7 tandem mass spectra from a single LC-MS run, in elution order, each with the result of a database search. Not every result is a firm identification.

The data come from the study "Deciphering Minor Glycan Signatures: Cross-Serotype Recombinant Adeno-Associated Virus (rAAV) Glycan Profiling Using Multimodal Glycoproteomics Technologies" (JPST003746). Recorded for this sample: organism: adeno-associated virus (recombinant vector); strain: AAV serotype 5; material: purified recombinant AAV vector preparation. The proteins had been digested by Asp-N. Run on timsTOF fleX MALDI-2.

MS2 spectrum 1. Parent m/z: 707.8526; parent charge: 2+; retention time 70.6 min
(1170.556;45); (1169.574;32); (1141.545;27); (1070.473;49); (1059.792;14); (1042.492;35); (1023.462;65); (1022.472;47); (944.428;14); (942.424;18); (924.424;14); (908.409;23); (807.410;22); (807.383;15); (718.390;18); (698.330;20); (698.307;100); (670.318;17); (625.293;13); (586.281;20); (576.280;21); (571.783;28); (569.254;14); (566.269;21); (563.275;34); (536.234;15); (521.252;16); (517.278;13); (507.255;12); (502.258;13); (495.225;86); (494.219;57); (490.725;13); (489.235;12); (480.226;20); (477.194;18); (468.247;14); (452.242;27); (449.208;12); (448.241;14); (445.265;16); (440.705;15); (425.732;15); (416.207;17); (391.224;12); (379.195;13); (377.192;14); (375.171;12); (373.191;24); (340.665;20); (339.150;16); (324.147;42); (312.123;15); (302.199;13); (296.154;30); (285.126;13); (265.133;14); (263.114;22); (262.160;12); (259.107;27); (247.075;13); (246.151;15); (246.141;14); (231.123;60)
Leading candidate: DMKHWPFQVIN
Estimated confidence: almost certain
Competing matches: nothing close
Peak annotations:
(1170.556;45) [unassigned]; (1169.574;32) [b9]; (1141.545;27) [unassigned]; (1070.473;49) [b8]; (1059.792;14) [unassigned]; (1042.492;35) [a8]; (1023.462;65) [unassigned]; (1022.472;47) [unassigned]; (944.428;14) [unassigned]; (942.424;18) [b7]; (924.424;14) [b7-H2O]; (908.409;23) [unassigned]; (807.410;22) [unassigned]; (807.383;15) [unassigned]; (718.390;18) [unassigned]; (698.330;20) [unassigned]; (698.307;100) [b5]; (670.318;17) [unassigned]; (625.293;13) [unassigned]; (586.281;20) [unassigned]; (576.280;21) [b9-H2O^2]; (571.783;28) [unassigned]; (569.254;14) [unassigned]; (566.269;21) [unassigned]; (563.275;34) [unassigned]; (536.234;15) [unassigned]; (521.252;16) [unassigned]; (517.278;13) [unassigned]; (507.255;12) [unassigned]; (502.258;13) [unassigned]; (495.225;86) [unassigned]; (494.219;57) [b4-H2O]; (490.725;13) [unassigned]; (489.235;12) [unassigned]; (480.226;20) [unassigned]; (477.194;18) [unassigned]; (468.247;14) [unassigned]; (452.242;27) [internal-KHW]; (449.208;12) [unassigned]; (448.241;14) [unassigned]; (445.265;16) [unassigned]; (440.705;15) [unassigned]; (425.732;15) [unassigned]; (416.207;17) [unassigned]; (391.224;12) [unassigned]; (379.195;13) [unassigned]; (377.192;14) [unassigned]; (375.171;12) [b3]; (373.191;24) [unassigned]; (340.665;20) [unassigned]; (339.150;16) [unassigned]; (324.147;42) [unassigned]; (312.123;15) [unassigned]; (302.199;13) [unassigned]; (296.154;30) [unassigned]; (285.126;13) [unassigned]; (265.133;14) [unassigned]; (263.114;22) [unassigned]; (262.160;12) [unassigned]; (259.107;27) [unassigned]; (247.075;13) [b2]; (246.151;15) [unassigned]; (246.141;14) [y2]; (231.123;60) [unassigned]

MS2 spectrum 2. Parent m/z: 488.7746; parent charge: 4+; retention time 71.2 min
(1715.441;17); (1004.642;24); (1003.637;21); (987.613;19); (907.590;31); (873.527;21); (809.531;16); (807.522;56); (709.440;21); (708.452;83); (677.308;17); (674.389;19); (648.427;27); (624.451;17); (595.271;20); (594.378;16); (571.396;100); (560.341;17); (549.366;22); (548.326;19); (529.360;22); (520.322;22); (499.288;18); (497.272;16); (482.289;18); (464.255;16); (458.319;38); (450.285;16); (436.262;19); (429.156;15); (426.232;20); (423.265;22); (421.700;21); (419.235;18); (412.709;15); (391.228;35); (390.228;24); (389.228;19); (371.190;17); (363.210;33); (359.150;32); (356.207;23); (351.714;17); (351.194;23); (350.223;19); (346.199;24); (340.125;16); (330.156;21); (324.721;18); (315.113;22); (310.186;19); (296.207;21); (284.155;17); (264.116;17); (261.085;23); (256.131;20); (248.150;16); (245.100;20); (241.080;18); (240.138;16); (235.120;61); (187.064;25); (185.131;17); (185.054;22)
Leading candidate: DDPHKTPASPVVHIRGLI
Estimated confidence: about even
Competing matches: nothing close
Peak annotations:
(1715.441;17) [unassigned]; (1004.642;24) [y9 isotope]; (1003.637;21) [y9]; (987.613;19) [unassigned]; (907.590;31) [unassigned]; (873.527;21) [unassigned]; (809.531;16) [unassigned]; (807.522;56) [y7]; (709.440;21) [unassigned]; (708.452;83) [y6]; (677.308;17) [unassigned]; (674.389;19) [unassigned]; (648.427;27) [unassigned]; (624.451;17) [unassigned]; (595.271;20) [unassigned]; (594.378;16) [unassigned]; (571.396;100) [y5]; (560.341;17) [unassigned]; (549.366;22) [unassigned]; (548.326;19) [unassigned]; (529.360;22) [unassigned]; (520.322;22) [unassigned]; (499.288;18) [unassigned]; (497.272;16) [unassigned]; (482.289;18) [unassigned]; (464.255;16) [unassigned]; (458.319;38) [unassigned]; (450.285;16) [unassigned]; (436.262;19) [unassigned]; (429.156;15) [unassigned]; (426.232;20) [unassigned]; (423.265;22) [unassigned]; (421.700;21) [unassigned]; (419.235;18) [unassigned]; (412.709;15) [unassigned]; (391.228;35) [unassigned]; (390.228;24) [unassigned]; (389.228;19) [unassigned]; (371.190;17) [unassigned]; (363.210;33) [unassigned]; (359.150;32) [unassigned]; (356.207;23) [unassigned]; (351.714;17) [unassigned]; (351.194;23) [unassigned]; (350.223;19) [unassigned]; (346.199;24) [unassigned]; (340.125;16) [unassigned]; (330.156;21) [unassigned]; (324.721;18) [unassigned]; (315.113;22) [unassigned]; (310.186;19) [unassigned]; (296.207;21) [unassigned]; (284.155;17) [unassigned]; (264.116;17) [unassigned]; (261.085;23) [unassigned]; (256.131;20) [unassigned]; (248.150;16) [unassigned]; (245.100;20) [unassigned]; (241.080;18) [unassigned]; (240.138;16) [unassigned]; (235.120;61) [unassigned]; (187.064;25) [unassigned]; (185.131;17) [unassigned]; (185.054;22) [unassigned]

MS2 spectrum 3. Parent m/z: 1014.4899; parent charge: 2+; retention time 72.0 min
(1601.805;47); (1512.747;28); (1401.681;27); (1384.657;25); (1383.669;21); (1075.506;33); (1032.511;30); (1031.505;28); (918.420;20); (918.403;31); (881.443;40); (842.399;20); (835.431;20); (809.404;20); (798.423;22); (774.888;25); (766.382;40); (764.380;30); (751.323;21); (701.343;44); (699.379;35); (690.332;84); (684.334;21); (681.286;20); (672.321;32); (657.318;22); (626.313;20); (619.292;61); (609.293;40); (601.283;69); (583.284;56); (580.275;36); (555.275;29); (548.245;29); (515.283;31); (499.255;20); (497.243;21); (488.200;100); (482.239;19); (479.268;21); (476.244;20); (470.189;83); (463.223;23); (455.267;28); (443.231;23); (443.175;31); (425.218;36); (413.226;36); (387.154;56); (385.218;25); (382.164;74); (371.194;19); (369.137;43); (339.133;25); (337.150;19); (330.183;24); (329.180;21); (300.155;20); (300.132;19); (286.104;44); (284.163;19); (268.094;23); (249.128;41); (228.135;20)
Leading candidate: DSTTTIANNLTSTVQVFTD
Estimated confidence: highly likely
Competing matches: nothing close
Peak annotations:
(1601.805;47) [unassigned]; (1512.747;28) [unassigned]; (1401.681;27) [b14-H2O]; (1384.657;25) [unassigned]; (1383.669;21) [unassigned]; (1075.506;33) [unassigned]; (1032.511;30) [b10 isotope]; (1031.505;28) [b10]; (918.420;20) [b9]; (918.403;31) [unassigned]; (881.443;40) [unassigned]; (842.399;20) [unassigned]; (835.431;20) [unassigned]; (809.404;20) [y7]; (798.423;22) [unassigned]; (774.888;25) [unassigned]; (766.382;40) [unassigned]; (764.380;30) [unassigned]; (751.323;21) [unassigned]; (701.343;44) [unassigned]; (699.379;35) [unassigned]; (690.332;84) [b7]; (684.334;21) [unassigned]; (681.286;20) [unassigned]; (672.321;32) [b7-H2O]; (657.318;22) [unassigned]; (626.313;20) [unassigned]; (619.292;61) [b6]; (609.293;40) [y5]; (601.283;69) [b6-H2O]; (583.284;56) [unassigned]; (580.275;36) [unassigned]; (555.275;29) [unassigned]; (548.245;29) [unassigned]; (515.283;31) [unassigned]; (499.255;20) [unassigned]; (497.243;21) [unassigned]; (488.200;100) [b5-H2O]; (482.239;19) [unassigned]; (479.268;21) [unassigned]; (476.244;20) [unassigned]; (470.189;83) [unassigned]; (463.223;23) [y4-H2O]; (455.267;28) [unassigned]; (443.231;23) [unassigned]; (443.175;31) [unassigned]; (425.218;36) [unassigned]; (413.226;36) [unassigned]; (387.154;56) [b4-H2O]; (385.218;25) [unassigned]; (382.164;74) [y3]; (371.194;19) [unassigned]; (369.137;43) [unassigned]; (339.133;25) [unassigned]; (337.150;19) [unassigned]; (330.183;24) [unassigned]; (329.180;21) [internal-NLT]; (300.155;20) [unassigned]; (300.132;19) [internal-ANN]; (286.104;44) [b3-H2O]; (284.163;19) [unassigned]; (268.094;23) [unassigned]; (249.128;41) [unassigned]; (228.135;20) [unassigned]

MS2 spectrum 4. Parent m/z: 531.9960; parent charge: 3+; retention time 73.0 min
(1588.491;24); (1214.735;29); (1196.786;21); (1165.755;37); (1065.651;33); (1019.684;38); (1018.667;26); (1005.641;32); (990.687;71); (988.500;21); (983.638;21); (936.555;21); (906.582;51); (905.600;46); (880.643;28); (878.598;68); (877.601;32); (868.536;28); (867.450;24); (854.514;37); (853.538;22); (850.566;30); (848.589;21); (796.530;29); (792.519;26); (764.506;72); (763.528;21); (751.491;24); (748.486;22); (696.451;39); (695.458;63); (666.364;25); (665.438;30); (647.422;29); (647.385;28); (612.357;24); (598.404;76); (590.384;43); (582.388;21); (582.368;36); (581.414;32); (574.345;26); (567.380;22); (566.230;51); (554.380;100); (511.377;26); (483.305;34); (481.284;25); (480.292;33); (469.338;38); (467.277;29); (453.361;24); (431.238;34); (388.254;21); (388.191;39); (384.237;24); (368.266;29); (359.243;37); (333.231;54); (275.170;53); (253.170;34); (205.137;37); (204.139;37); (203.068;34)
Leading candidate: DSVIVVLRNPLIAGK
Estimated confidence: highly likely
Competing matches: nothing close
Peak annotations:
(1588.491;24) [unassigned]; (1214.735;29) [unassigned]; (1196.786;21) [unassigned]; (1165.755;37) [unassigned]; (1065.651;33) [unassigned]; (1019.684;38) [unassigned]; (1018.667;26) [unassigned]; (1005.641;32) [unassigned]; (990.687;71) [unassigned]; (988.500;21) [unassigned]; (983.638;21) [unassigned]; (936.555;21) [unassigned]; (906.582;51) [unassigned]; (905.600;46) [unassigned]; (880.643;28) [unassigned]; (878.598;68) [unassigned]; (877.601;32) [unassigned]; (868.536;28) [y8]; (867.450;24) [unassigned]; (854.514;37) [unassigned]; (853.538;22) [unassigned]; (850.566;30) [unassigned]; (848.589;21) [unassigned]; (796.530;29) [unassigned]; (792.519;26) [unassigned]; (764.506;72) [unassigned]; (763.528;21) [unassigned]; (751.491;24) [unassigned]; (748.486;22) [unassigned]; (696.451;39) [y13^2]; (695.458;63) [unassigned]; (666.364;25) [unassigned]; (665.438;30) [unassigned]; (647.422;29) [unassigned]; (647.385;28) [unassigned]; (612.357;24) [unassigned]; (598.404;76) [unassigned]; (590.384;43) [y11^2]; (582.388;21) [unassigned]; (582.368;36) [unassigned]; (581.414;32) [unassigned]; (574.345;26) [unassigned]; (567.380;22) [unassigned]; (566.230;51) [unassigned]; (554.380;100) [unassigned]; (511.377;26) [unassigned]; (483.305;34) [unassigned]; (481.284;25) [unassigned]; (480.292;33) [unassigned]; (469.338;38) [unassigned]; (467.277;29) [unassigned]; (453.361;24) [unassigned]; (431.238;34) [unassigned]; (388.254;21) [y4]; (388.191;39) [unassigned]; (384.237;24) [unassigned]; (368.266;29) [unassigned]; (359.243;37) [unassigned]; (333.231;54) [unassigned]; (275.170;53) [y3]; (253.170;34) [unassigned]; (205.137;37) [unassigned]; (204.139;37) [unassigned]; (203.068;34) [b2]

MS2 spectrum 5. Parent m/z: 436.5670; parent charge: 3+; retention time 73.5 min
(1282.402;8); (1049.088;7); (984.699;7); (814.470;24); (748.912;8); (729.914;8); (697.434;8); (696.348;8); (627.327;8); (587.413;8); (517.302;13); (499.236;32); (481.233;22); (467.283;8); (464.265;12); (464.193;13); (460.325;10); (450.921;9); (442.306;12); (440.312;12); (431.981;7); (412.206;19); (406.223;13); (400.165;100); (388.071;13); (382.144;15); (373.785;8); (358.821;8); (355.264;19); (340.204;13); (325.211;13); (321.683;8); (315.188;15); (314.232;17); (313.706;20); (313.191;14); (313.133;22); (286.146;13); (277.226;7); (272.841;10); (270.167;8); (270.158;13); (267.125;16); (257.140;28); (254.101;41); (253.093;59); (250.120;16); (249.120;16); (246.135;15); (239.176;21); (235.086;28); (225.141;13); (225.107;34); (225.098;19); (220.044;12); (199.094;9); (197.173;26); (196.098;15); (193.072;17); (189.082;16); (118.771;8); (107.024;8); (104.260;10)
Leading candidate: DHFVKLISWY
Estimated confidence: highly likely
Competing matches: nothing close
Peak annotations:
(1282.402;8) [unassigned]; (1049.088;7) [unassigned]; (984.699;7) [unassigned]; (814.470;24) [unassigned]; (748.912;8) [unassigned]; (729.914;8) [unassigned]; (697.434;8) [unassigned]; (696.348;8) [unassigned]; (627.327;8) [b5]; (587.413;8) [unassigned]; (517.302;13) [unassigned]; (499.236;32) [b4]; (481.233;22) [unassigned]; (467.283;8) [unassigned]; (464.265;12) [unassigned]; (464.193;13) [unassigned]; (460.325;10) [unassigned]; (450.921;9) [unassigned]; (442.306;12) [internal-KLIS]; (440.312;12) [unassigned]; (431.981;7) [unassigned]; (412.206;19) [unassigned]; (406.223;13) [unassigned]; (400.165;100) [b3]; (388.071;13) [unassigned]; (382.144;15) [b3-H2O]; (373.785;8) [unassigned]; (358.821;8) [unassigned]; (355.264;19) [unassigned]; (340.204;13) [unassigned]; (325.211;13) [unassigned]; (321.683;8) [unassigned]; (315.188;15) [unassigned]; (314.232;17) [unassigned]; (313.706;20) [unassigned]; (313.191;14) [unassigned]; (313.133;22) [unassigned]; (286.146;13) [unassigned]; (277.226;7) [unassigned]; (272.841;10) [unassigned]; (270.167;8) [unassigned]; (270.158;13) [unassigned]; (267.125;16) [unassigned]; (257.140;28) [unassigned]; (254.101;41) [unassigned]; (253.093;59) [b2]; (250.120;16) [b4^2]; (249.120;16) [unassigned]; (246.135;15) [unassigned]; (239.176;21) [unassigned]; (235.086;28) [b2-H2O]; (225.141;13) [unassigned]; (225.107;34) [unassigned]; (225.098;19) [a2]; (220.044;12) [unassigned]; (199.094;9) [unassigned]; (197.173;26) [unassigned]; (196.098;15) [unassigned]; (193.072;17) [unassigned]; (189.082;16) [unassigned]; (118.771;8) [unassigned]; (107.024;8) [unassigned]; (104.260;10) [unassigned]

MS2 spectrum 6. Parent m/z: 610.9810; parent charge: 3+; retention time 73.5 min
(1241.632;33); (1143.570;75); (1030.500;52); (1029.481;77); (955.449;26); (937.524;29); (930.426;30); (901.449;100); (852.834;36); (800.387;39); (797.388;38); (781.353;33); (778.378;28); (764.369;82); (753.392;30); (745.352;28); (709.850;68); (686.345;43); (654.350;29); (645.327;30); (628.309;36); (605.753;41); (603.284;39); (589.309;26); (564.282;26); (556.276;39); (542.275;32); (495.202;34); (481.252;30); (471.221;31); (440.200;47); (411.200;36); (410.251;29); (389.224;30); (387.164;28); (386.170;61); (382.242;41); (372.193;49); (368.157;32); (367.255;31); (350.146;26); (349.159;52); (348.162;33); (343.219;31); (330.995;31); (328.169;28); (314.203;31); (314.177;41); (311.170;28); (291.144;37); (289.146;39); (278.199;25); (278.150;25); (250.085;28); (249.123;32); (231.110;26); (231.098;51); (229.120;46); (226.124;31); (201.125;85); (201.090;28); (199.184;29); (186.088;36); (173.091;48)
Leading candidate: DLIAEFLQSQKTAHET
Estimated confidence: highly likely
Competing matches: nothing close
Peak annotations:
(1241.632;33) [unassigned]; (1143.570;75) [unassigned]; (1030.500;52) [unassigned]; (1029.481;77) [y9]; (955.449;26) [unassigned]; (937.524;29) [unassigned]; (930.426;30) [unassigned]; (901.449;100) [y8]; (852.834;36) [unassigned]; (800.387;39) [unassigned]; (797.388;38) [y7-NH3]; (781.353;33) [unassigned]; (778.378;28) [unassigned]; (764.369;82) [unassigned]; (753.392;30) [unassigned]; (745.352;28) [unassigned]; (709.850;68) [y12^2]; (686.345;43) [y6]; (654.350;29) [unassigned]; (645.327;30) [y11^2]; (628.309;36) [unassigned]; (605.753;41) [unassigned]; (603.284;39) [unassigned]; (589.309;26) [unassigned]; (564.282;26) [unassigned]; (556.276;39) [unassigned]; (542.275;32) [b5]; (495.202;34) [unassigned]; (481.252;30) [unassigned]; (471.221;31) [unassigned]; (440.200;47) [unassigned]; (411.200;36) [unassigned]; (410.251;29) [unassigned]; (389.224;30) [unassigned]; (387.164;28) [unassigned]; (386.170;61) [y3]; (382.242;41) [unassigned]; (372.193;49) [unassigned]; (368.157;32) [y3-H2O]; (367.255;31) [unassigned]; (350.146;26) [unassigned]; (349.159;52) [unassigned]; (348.162;33) [unassigned]; (343.219;31) [unassigned]; (330.995;31) [unassigned]; (328.169;28) [unassigned]; (314.203;31) [a3]; (314.177;41) [unassigned]; (311.170;28) [unassigned]; (291.144;37) [unassigned]; (289.146;39) [unassigned]; (278.199;25) [unassigned]; (278.150;25) [unassigned]; (250.085;28) [unassigned]; (249.123;32) [unassigned]; (231.110;26) [unassigned]; (231.098;51) [y2-H2O]; (229.120;46) [b2]; (226.124;31) [unassigned]; (201.125;85) [a2]; (201.090;28) [unassigned]; (199.184;29) [unassigned]; (186.088;36) [unassigned]; (173.091;48) [unassigned]

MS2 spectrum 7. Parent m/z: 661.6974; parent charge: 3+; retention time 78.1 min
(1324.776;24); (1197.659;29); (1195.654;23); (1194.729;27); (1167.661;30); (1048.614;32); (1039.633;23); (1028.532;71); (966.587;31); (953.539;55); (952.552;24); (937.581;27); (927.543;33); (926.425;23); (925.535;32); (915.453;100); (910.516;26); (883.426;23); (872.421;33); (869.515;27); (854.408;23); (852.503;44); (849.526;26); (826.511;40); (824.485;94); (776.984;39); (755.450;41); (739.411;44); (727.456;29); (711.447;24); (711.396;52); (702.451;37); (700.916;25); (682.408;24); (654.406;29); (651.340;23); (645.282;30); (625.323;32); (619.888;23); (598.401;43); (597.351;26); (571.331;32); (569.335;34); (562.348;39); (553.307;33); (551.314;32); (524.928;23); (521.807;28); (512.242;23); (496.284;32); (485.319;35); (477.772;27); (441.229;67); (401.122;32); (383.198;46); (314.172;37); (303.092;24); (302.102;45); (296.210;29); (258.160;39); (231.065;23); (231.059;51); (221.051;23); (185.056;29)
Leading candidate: DDAELATRALPELTKLLN
Estimated confidence: about even
Competing matches: DDAELATRAIPELTKLLN, about even
The I/L forms fit the peaks equally well.
Peak annotations under the best match:
(1324.776;24) [unassigned]; (1197.659;29) [unassigned]; (1195.654;23) [unassigned]; (1194.729;27) [unassigned]; (1167.661;30) [unassigned]; (1048.614;32) [unassigned]; (1039.633;23) [unassigned]; (1028.532;71) [unassigned]; (966.587;31) [unassigned]; (953.539;55) [unassigned]; (952.552;24) [unassigned]; (937.581;27) [unassigned]; (927.543;33) [unassigned]; (926.425;23) [b9-NH3]; (925.535;32) [y17-H2O^2]; (915.453;100) [unassigned]; (910.516;26) [unassigned]; (883.426;23) [unassigned]; (872.421;33) [b8]; (869.515;27) [unassigned]; (854.408;23) [b8-H2O]; (852.503;44) [unassigned]; (849.526;26) [unassigned]; (826.511;40) [unassigned]; (824.485;94) [unassigned]; (776.984;39) [y14^2]; (755.450;41) [unassigned]; (739.411;44) [unassigned]; (727.456;29) [unassigned]; (711.447;24) [unassigned]; (711.396;52) [unassigned]; (702.451;37) [unassigned]; (700.916;25) [unassigned]; (682.408;24) [unassigned]; (654.406;29) [unassigned]; (651.340;23) [unassigned]; (645.282;30) [unassigned]; (625.323;32) [unassigned]; (619.888;23) [unassigned]; (598.401;43) [unassigned]; (597.351;26) [unassigned]; (571.331;32) [unassigned]; (569.335;34) [unassigned]; (562.348;39) [unassigned]; (553.307;33) [unassigned]; (551.314;32) [unassigned]; (524.928;23) [unassigned]; (521.807;28) [unassigned]; (512.242;23) [unassigned]; (496.284;32) [unassigned]; (485.319;35) [unassigned]; (477.772;27) [unassigned]; (441.229;67) [unassigned]; (401.122;32) [unassigned]; (383.198;46) [unassigned]; (314.172;37) [unassigned]; (303.092;24) [unassigned]; (302.102;45) [b3]; (296.210;29) [unassigned]; (258.160;39) [unassigned]; (231.065;23) [b2]; (231.059;51) [unassigned]; (221.051;23) [unassigned]; (185.056;29) [unassigned]